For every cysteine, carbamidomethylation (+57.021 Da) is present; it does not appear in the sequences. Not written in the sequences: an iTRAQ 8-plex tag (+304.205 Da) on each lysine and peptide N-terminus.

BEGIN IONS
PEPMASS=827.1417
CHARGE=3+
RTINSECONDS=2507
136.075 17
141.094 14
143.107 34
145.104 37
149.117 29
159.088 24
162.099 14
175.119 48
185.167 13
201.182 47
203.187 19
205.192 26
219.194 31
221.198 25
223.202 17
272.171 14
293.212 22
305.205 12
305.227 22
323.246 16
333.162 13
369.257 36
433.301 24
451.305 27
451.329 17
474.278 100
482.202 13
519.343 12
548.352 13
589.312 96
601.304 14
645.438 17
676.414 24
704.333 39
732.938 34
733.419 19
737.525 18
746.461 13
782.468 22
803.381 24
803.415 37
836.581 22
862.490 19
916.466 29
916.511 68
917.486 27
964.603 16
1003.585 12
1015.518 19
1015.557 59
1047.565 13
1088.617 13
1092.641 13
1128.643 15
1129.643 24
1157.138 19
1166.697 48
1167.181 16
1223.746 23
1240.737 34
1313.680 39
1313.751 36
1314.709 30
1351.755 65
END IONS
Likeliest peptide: KVQSDGQIVLVDDWIR, very strong
Formula: C97[13C]14H183N29[15N]2O32
Monoisotopic mass: 2478.4056 Da
Precursor mass error: -0.9 ppm
Explained intensity: 37%
Cleavages seen: 11 of 15
Order not fixed by the main ion series: Q3-D5, G6-Q7, W14-I15
Matched peaks:
175.12 → y1
474.28 → y3
589.31 → y4
704.33 → y5
803.42 → y6
1015.56 → y8
1128.64 → y9
737.53 → b1
369.26 → b1^2
836.58 → b2
1166.70 → b5
1351.76 → b7
732.94 → b8^2
782.47 → b9^2
1003.59 → b13^2

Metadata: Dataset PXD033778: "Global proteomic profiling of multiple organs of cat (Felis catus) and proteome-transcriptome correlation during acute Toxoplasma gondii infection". The sample was prepared from Felis catus. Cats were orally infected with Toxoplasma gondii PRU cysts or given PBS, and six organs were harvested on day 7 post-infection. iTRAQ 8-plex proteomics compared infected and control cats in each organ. Sample details: time: 7 days post-infection. The proteins underwent trypsin digestion. The experiment used TripleTOF 5600 as its mass spectrometer.